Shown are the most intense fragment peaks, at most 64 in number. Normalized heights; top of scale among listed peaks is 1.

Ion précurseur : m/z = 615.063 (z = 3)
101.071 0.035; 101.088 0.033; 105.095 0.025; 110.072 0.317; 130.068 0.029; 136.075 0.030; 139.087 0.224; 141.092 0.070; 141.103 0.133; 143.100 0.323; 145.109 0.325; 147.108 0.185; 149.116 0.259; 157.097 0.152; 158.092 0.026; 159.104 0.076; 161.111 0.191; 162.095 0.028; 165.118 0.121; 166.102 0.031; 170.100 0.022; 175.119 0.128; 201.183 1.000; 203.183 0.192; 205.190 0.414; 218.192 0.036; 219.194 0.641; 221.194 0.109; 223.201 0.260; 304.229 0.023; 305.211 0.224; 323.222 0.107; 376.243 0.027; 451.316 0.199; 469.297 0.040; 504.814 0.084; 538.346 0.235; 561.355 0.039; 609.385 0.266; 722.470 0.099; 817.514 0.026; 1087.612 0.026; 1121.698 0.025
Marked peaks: [(451.316, "y1 +K[iTRAQ8plex]"), (538.346, "y2 +S"), (609.385, "y3 +A"), (722.470, "y4 +I"), (469.297, "b3++ +[iTRAQ8plex]-K[iTRAQ8plex]AE"), (504.814, "b4++ +A"), (1121.698, "b5 +L"), (561.355, "b5++"), (305.211, "intact tag")]
Peptide candidates: {"[iTRAQ8plex]-K[iTRAQ8plex]AEALIASK[iTRAQ8plex]": 0.90}
Theoretical neutral mass: 1842.1707 Da | Cleavages seen: 6 of 8 | Order not shown by the fragments: K1-E3

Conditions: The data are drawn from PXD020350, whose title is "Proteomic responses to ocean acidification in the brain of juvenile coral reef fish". The sample is from Acanthochromis polyacanthus. Sample conditions: material: whole brain; time: juvenile, 5 weeks old; extract: protein, tryptic peptides, SCX fractionated; mixed channels: control and elevated CO2 (short-term, long-term, inter-generational) for sensitive and tolerant parental phenotypes. The digesting enzyme was trypsin. Mass spectrometer: Q Exactive HF.